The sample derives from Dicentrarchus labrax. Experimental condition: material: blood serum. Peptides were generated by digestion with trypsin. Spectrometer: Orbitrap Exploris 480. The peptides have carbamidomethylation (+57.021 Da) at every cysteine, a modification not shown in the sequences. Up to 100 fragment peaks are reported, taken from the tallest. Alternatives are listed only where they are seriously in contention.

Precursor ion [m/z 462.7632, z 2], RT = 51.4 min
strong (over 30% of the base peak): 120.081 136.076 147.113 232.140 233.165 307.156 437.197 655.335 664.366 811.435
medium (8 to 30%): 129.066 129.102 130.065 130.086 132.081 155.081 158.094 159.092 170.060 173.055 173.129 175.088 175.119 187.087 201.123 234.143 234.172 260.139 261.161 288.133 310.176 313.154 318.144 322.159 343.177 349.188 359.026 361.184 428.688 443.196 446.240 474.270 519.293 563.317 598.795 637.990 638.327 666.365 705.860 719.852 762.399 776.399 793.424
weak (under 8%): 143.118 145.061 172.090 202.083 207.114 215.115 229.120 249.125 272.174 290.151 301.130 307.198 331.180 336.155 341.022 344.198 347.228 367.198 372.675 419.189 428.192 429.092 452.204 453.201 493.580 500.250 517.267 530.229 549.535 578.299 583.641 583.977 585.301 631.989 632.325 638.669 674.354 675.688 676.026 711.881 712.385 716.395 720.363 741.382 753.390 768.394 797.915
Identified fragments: 147.113: y1 +K, 310.176: y2 +Y, 367.198: y3 +G, 563.317: y5 +VP, 664.366: y6 +T, 811.435: y7 +F, 261.161: b2 +IF, 129.102: y1-H2O, 130.086: y1-NH3, 349.188: y3-H2O, 446.240: y4-H2O, 793.424: y7-H2O, 344.198: b3-H2O, 233.165: a2, 318.144: internal PGY, 120.081: immonium F, 136.076: immonium Y
Best hit: IFTVPGYK (confidence 99%)
PTMs: none | Elemental formula: C46H69N9O11 | Calculated mass: 923.5117 Da | Error: +0.2 ppm | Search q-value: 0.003 | From protein: Apolipoprotein Ba (apoba, A0A8C4DSJ0) | Species: Dicentrarchus labrax | Precursor neutral mass: 923.512 Da